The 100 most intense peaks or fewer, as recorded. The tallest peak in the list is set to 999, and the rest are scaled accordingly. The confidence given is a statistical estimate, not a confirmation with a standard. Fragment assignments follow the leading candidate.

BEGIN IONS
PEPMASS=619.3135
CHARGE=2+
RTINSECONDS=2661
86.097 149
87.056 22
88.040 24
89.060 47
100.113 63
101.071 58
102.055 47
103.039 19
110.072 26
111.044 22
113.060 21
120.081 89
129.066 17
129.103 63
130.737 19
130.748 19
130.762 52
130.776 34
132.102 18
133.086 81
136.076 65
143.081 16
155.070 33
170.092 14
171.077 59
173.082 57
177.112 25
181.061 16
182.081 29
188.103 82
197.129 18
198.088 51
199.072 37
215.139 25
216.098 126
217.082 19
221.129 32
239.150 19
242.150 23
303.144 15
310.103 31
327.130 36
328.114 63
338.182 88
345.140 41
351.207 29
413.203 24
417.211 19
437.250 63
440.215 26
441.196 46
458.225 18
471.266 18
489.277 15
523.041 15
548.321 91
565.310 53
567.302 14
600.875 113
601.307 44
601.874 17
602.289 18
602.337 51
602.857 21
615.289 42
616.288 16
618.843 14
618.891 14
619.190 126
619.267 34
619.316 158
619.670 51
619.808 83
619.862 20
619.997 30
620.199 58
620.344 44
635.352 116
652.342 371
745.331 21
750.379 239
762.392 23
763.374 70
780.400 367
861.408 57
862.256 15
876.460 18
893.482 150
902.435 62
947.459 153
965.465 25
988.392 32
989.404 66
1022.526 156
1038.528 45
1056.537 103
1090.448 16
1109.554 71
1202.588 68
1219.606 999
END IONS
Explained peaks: 86.10 [immonium L/I], 101.07 [a1], 102.06 [immonium E], 136.08 [immonium Y], 182.08 [y1], 188.10 [a2], 198.09 [b2-H2O], 199.07 [b2-NH3], 216.10 [b2], 217.08 [int(SE)], 242.15 [int(LQ)], 327.13 [b3-H2O], 328.11 [b3-NH3], 338.18 [y2], 345.14 [b3], 437.25 [y3], 440.22 [b4-H2O], 441.20 [b4-NH3], 458.23 [b4], 471.27 [int(SQVR)], 565.31 [y4], 619.32 [prec(2+)], 652.34 [y5], 762.39 [y6-H2O], 763.37 [y6-NH3], 780.40 [y6], 876.46 [y7-NH3], 893.48 [y7], 1022.53 [y8], 1038.53 [b9-H2O], 1056.54 [b9], 1109.55 [y9]
Candidates:
* QSELQSQVRY: 0.99
Mods: none
Calculated mass: 1236.6099 Da
Precursor error: +2.1 ppm
Share of listed intensity explained: 41%
Species: Homo sapiens
Stretches of unproven order: none

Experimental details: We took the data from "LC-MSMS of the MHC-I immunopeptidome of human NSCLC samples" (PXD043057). Species sampled: Homo sapiens. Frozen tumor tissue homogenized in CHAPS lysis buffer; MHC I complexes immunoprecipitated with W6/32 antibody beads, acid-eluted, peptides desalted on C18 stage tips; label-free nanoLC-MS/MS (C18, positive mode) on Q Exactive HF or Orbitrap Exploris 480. The sample: material: lung tumor tissue; clinical group: non-small cell lung carcinoma; extract: MHC class I immunoprecipitation (W6/32), eluted peptides. Keep in mind that nobody digested this sample with a protease before measuring it.